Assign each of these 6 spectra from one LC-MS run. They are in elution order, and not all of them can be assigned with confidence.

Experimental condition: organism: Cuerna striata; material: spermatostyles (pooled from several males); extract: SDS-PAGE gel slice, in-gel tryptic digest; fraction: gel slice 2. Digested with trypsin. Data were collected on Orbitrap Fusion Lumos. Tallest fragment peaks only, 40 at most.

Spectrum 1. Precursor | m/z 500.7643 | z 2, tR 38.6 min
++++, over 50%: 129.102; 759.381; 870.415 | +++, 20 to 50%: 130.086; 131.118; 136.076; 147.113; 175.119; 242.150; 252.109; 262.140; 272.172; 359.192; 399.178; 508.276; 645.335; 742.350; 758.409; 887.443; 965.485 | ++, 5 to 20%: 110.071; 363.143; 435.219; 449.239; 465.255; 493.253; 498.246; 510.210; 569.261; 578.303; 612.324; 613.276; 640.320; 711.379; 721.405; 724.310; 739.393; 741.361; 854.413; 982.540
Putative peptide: LQNHFVDK (prob. 99%)
Modified residues: none | Elemental formula: C45H69N13O13 | Calculated monoisotopic mass: 999.5138 Da | Precursor error: +0.3 ppm | Share of listed intensity explained: 67% | From protein: Cytosol aminopeptidase (g.25466, A0A1B6F785) | Neutral mass: 999.514 Da
Interpreted peaks:
- 147.113: y1
- 262.140: y2
- 508.276: y4
- 645.335: y5
- 759.381: y6
- 887.443: y7
- 242.150: b2
- 493.253: b4
- 640.320: b5
- 739.393: b6
- 854.413: b7
- 129.102: y1-H2O
- 130.086: y1-NH3
- 741.361: y6-H2O
- 742.350: y6-NH3
- 870.415: y7-NH3
- 435.219: y7-H2O++
- 465.255: a4
- 612.324: a5
- 252.109: int(NH)
- 399.178: int(NHF)
- 498.246: int(NHFV)
- 110.071: H immonium

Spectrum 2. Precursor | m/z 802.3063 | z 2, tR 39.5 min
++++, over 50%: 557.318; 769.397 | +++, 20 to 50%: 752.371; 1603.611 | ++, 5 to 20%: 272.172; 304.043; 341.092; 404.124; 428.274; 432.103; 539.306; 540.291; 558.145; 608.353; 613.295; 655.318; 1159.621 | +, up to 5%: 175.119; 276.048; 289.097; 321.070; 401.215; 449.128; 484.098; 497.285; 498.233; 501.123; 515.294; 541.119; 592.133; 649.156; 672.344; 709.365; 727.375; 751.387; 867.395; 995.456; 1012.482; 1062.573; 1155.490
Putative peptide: C(cam)C(cam)Q(-nh3)C(cam)GADPDERPR (prob. 70%); alternatively none of these (prob. 30%)
Neutral mass: 1602.598 Da
Interpreted peaks:
- 175.119: y1
- 272.172: y2
- 428.274: y3
- 557.318: y4
- 672.344: y5
- 769.397: y6
- 1012.482: y9
- 321.070: b2
- 432.103: b3
- 592.133: b4
- 649.156: b5
- 539.306: y4-H2O
- 540.291: y4-NH3
- 655.318: y5-NH3
- 751.387: y6-H2O
- 752.371: y6-NH3
- 867.395: y7-NH3
- 995.456: y9-NH3
- 498.233: y9-NH3++
- 1155.490: y10-NH3
- 1603.611: prec
- 289.097: int(C(cam)GA)
- 404.124: int(C(cam)GAD)

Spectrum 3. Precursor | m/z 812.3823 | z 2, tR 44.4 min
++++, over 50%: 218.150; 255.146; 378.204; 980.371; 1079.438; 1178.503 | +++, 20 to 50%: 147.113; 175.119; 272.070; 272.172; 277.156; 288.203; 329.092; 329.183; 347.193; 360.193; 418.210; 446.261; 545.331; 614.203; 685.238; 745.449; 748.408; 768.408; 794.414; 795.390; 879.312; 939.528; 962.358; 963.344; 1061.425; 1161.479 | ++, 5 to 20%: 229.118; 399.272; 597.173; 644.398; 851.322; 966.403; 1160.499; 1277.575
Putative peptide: C(cam)Q(-nh3)GGNNAGHTVVVEAK (prob. 60%); alternatively C(cam)QGGN(-nh3)NAGHTVVVEAK (prob. 5%); alternatively C(cam)QGGNN(-nh3)AGHTVVVEAK (prob. 5%); alternatively none of these (prob. 30%)
Neutral mass: 1622.750 Da
Interpreted peaks (best match):
- 147.113: y1
- 218.150: y2
- 347.193: y3
- 446.261: y4
- 545.331: y5
- 644.398: y6
- 745.449: y7
- 939.528: y9
- 272.070: b2
- 329.092: b3
- 614.203: b6
- 685.238: b7
- 879.312: b9
- 980.371: b10
- 1079.438: b11
- 1178.503: b12
- 1277.575: b13
- 329.183: y3-H2O
- 597.173: b6-NH3
- 962.358: b10-H2O
- 963.344: b10-NH3
- 1061.425: b11-H2O
- 1160.499: b12-H2O
- 1161.479: b12-NH3
- 851.322: a9
- 229.118: int(VE)

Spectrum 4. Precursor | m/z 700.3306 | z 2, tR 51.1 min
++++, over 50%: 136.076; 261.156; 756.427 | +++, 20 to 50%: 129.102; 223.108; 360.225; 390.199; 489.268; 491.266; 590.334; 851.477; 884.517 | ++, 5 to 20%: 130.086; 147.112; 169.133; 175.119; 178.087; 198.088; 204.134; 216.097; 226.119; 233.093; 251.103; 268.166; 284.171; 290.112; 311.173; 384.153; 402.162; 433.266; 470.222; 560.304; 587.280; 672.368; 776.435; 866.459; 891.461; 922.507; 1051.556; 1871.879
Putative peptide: YSGGGSDSVVM(cam)VGK (prob. 20%); alternatively YSGGGSDSVVMVGK(cam) (prob. 15%); alternatively none of these (prob. 65%)
Neutral mass: 1398.647 Da
Interpreted peaks (best match):
- 147.112: y1
- 204.134: y2
- 491.266: y4
- 590.334: y5
- 776.435: y7
- 891.461: y8
- 251.103: b2
- 129.102: y1-H2O
- 130.086: y1-NH3
- 233.093: b2-H2O
- 290.112: b3-H2O
- 223.108: a2
- 136.076: Y immonium

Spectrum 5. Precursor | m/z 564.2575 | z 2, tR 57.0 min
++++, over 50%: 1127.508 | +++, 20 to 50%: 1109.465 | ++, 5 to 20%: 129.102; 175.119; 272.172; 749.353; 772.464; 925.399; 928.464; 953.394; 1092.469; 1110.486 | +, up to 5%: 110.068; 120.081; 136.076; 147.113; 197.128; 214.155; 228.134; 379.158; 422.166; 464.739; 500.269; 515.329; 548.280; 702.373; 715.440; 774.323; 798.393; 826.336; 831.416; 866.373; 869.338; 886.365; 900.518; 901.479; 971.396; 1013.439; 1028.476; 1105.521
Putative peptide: QIDSNPFER + a sodium ion in place of a proton (+21.982 Da) (site open) (prob. 90%)
From protein: Uncharacterized protein (g.33576, A0A1B6GL70) | Neutral mass: 1126.500 Da
Interpreted peaks:
- 175.119: y1
- 548.280: y4
- 749.353: y6
- 886.365: y7
- 379.158: b3
- 953.394: b8
- 869.338: y7-NH3
- 214.155: a2
- 925.399: a8
- 1127.508: prec
- 120.081: F immonium

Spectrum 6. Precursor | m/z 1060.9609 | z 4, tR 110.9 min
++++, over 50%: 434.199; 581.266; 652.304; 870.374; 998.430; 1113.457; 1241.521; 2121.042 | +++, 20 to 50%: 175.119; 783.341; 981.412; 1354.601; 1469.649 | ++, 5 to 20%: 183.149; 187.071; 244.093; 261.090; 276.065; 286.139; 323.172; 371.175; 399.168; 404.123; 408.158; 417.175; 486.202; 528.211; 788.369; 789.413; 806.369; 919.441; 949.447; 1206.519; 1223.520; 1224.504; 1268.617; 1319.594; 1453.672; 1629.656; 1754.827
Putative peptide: EGVMEFLLVNHPLDC(cam)PIC(cam)DQGGEC(cam)DLQDQSMAFGSDR as its M+1 isotope (prob. 98%)
Modified residues: carbamidomethylation on C15, carbamidomethylation on C18 and carbamidomethylation on C24 | Elemental formula: C176H271N49O63S5 | Calculated monoisotopic mass: 4238.8112 Da | Share of listed intensity explained: 81% | From protein: NADH-ubiquinone oxidoreductase 75 kDa subunit, mitochondrial (g.22926, A0A1B6ERQ3) | Neutral mass: 4239.814 Da (M+1 peak)
Interpreted peaks:
- 175.119: y1
- 434.199: y4
- 581.266: y5
- 652.304: y6
- 783.341: y7
- 870.374: y8
- 998.430: y9
- 1113.457: y10
- 1241.521: y11
- 1354.601: y12
- 1629.656: y14
- 187.071: b2
- 286.139: b3
- 417.175: b4
- 806.369: b7
- 1754.827: b15
- 981.412: y9-NH3
- 1223.520: y11-H2O
- 1224.504: y11-NH3
- 399.168: b4-H2O
- 528.211: b5-H2O
- 788.369: b7-H2O
- 244.093: int(DQ)
- 261.090: int(ME)
- 276.065: int(DC(cam))
- 371.175: int(C(cam)PI)
- 404.123: int(C(cam)DQ)
- 408.158: int(MEF)
- 486.202: int(PLDC(cam))